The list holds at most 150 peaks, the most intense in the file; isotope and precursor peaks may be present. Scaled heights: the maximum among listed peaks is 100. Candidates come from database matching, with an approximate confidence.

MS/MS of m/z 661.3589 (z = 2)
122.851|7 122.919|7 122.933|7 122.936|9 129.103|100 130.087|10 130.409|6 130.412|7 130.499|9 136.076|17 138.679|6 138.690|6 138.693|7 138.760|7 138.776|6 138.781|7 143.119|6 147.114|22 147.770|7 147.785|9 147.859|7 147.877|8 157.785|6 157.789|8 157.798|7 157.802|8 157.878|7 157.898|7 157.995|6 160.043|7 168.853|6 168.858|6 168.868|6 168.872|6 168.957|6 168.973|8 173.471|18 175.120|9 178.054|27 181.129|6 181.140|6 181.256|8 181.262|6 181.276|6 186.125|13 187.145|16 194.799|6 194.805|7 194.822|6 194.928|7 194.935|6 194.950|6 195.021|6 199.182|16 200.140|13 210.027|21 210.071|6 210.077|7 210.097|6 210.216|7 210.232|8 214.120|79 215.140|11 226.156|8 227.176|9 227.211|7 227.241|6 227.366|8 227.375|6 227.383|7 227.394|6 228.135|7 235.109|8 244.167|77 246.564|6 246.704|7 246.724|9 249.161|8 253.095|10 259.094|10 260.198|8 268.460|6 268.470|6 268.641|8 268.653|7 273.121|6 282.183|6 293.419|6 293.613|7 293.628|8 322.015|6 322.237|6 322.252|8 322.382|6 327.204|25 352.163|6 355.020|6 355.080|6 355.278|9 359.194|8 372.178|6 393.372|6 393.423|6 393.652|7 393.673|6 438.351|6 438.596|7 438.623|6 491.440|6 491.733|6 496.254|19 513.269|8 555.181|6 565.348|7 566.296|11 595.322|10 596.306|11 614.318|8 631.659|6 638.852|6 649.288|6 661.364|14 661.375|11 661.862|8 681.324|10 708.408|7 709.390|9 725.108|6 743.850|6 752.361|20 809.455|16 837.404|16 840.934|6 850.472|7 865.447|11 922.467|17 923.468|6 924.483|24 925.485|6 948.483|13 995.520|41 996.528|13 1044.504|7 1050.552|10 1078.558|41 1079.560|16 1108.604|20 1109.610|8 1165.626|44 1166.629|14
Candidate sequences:
#1 (+57.02)-VGLADTLVHDPK (85%)
Molecular formula: C58H96N16O19
Mass error: -0.4 ppm
Share of listed intensity explained: 44%
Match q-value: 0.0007
Protein: Putative ABC-type transport system (ATPase component) (KsCSTR_20420, Q1Q2T1)
Position in protein: 141-152
Protein's organism: Kuenenia stuttgartiensis
Order not shown by the fragments: none
Assignments:
a1	129.103
y1-NH3	130.087
y1	147.114
a2	186.125
TL-CO internal	187.145
b2	214.120
TL internal	215.140
y2-H2O	226.156
y2	244.167
HD internal	253.095
b3	327.204
VHD internal	352.163
y3	359.194
y4	496.254
b5	513.269
y5	595.322
b6-H2O	596.306
b6	614.318
precursor++	661.364
precursor++ M+1	661.862
y6	708.408
b7-H2O	709.390
y7	809.455
y8	924.483
y8 M+1	925.485
y9	995.520
y9 M+1	996.528
b10	1078.558
b10 M+1	1079.560
y10	1108.604
y10 M+1	1109.610
y11	1165.626
y11 M+1	1166.629

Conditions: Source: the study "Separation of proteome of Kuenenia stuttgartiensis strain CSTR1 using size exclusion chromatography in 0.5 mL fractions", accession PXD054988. The sample under study is from Candidatus Kuenenia stuttgartensis. Conditions of this sample: run type: fraction series; strain: CSTR1; material: cell extract; extract: size exclusion fraction F4 (0.5 mL); fraction: F4. Digestion of the proteins employed trypsin. Spectra from Orbitrap Fusion, fragmentation method HCD.